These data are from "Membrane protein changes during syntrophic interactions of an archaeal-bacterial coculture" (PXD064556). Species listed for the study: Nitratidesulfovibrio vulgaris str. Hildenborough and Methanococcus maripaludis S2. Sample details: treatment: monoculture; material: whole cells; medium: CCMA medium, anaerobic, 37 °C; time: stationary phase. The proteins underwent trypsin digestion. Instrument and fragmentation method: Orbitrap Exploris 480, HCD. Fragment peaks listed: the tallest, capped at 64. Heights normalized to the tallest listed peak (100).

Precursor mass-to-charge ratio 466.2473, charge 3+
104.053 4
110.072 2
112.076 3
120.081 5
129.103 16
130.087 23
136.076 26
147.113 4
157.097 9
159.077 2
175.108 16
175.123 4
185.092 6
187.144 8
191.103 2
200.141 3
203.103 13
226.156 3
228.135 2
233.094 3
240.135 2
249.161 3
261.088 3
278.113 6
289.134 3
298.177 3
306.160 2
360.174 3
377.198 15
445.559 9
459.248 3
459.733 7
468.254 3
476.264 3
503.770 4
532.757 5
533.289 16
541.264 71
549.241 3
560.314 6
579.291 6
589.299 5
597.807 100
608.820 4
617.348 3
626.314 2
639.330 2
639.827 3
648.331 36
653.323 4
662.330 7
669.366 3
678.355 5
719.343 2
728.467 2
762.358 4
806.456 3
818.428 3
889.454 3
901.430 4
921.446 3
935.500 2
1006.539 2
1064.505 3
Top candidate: YNLAEKVGNFNK (0.99)
Mass error: +3.9 ppm
Cleavages seen: 7 of 11
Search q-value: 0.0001
Protein: Formylmethanofuran dehydrogenase subunit E related protein (MMP0965, Q6LYM5)
Protein positions: 95-106
Organism: Methanococcus maripaludis
Neutral mass: 1395.720 Da
Interpreted peaks: 136.076 (immonium Y), 130.087 (y1-NH3), 129.103 (y1-H2O), 459.733 (y8-NH3++), 560.314 (y10++), 579.291 (y5), 278.113 (b2), 678.355 (y6), 120.081 (immonium F), 147.113 (y1), 503.770 (y9++), 608.820 (y11-NH3++), 261.088 (b2-NH3), 806.456 (y7), 459.248 (y8-H2O++), 468.254 (y8++), 1006.539 (y9), 935.500 (y8)